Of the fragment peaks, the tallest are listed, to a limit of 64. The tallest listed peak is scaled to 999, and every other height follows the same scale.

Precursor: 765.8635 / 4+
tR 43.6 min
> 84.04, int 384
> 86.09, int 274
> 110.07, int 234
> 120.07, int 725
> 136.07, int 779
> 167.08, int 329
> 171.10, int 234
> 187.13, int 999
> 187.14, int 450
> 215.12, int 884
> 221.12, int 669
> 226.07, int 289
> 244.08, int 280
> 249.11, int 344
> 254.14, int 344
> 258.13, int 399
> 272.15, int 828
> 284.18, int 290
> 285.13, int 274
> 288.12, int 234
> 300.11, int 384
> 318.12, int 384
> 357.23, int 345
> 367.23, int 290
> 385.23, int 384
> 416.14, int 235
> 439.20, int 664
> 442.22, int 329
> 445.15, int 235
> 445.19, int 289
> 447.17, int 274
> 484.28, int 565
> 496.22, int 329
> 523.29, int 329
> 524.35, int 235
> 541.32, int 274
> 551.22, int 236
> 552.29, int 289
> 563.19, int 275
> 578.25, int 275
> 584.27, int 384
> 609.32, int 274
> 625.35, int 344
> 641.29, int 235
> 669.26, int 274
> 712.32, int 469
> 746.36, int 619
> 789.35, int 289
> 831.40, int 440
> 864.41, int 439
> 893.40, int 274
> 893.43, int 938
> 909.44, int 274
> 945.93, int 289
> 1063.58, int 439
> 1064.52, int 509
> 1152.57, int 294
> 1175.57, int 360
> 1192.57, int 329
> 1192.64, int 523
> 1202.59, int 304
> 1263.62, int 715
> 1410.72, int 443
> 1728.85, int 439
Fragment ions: [(439.20, "y(3)"), (552.29, "y(4)"), (746.36, "y(5)"), (893.43, "y(6)"), (447.17, "y(6)(2+)"), (1063.58, "y(8)"), (1192.64, "y(9)"), (1263.62, "y(10)"), (1410.72, "y(11)"), (864.41, "y(14)(2+)"), (945.93, "y(15)(2+)"), (1175.57, "y(19)(2+)"), (215.12, "b(2)"), (272.15, "b(3)"), (385.23, "b(4)"), (484.28, "b(5)"), (541.32, "b(6)"), (254.14, "b(3)-H2O"), (367.23, "b(4)-H2O"), (523.29, "b(6)-H2O"), (1152.57, "b(12)-H2O"), (187.13, "a(2)"), (244.08, "a(3)"), (86.09, "L/I immonium"), (120.07, "F immonium"), (136.07, "Y immonium")]
Candidate sequences:
* TIGLVGLGDQDTYSETFAEGIFH[+57.0215]IYEK, 0.70
* something else, 0.30
Neutral mass: 3059.425 Da

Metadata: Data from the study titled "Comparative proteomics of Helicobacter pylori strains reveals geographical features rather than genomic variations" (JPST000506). Conditions of this sample: organism: Helicobacter pylori. Enzyme: trypsin. The fragment scans are low resolution (about ±0.5 m/z).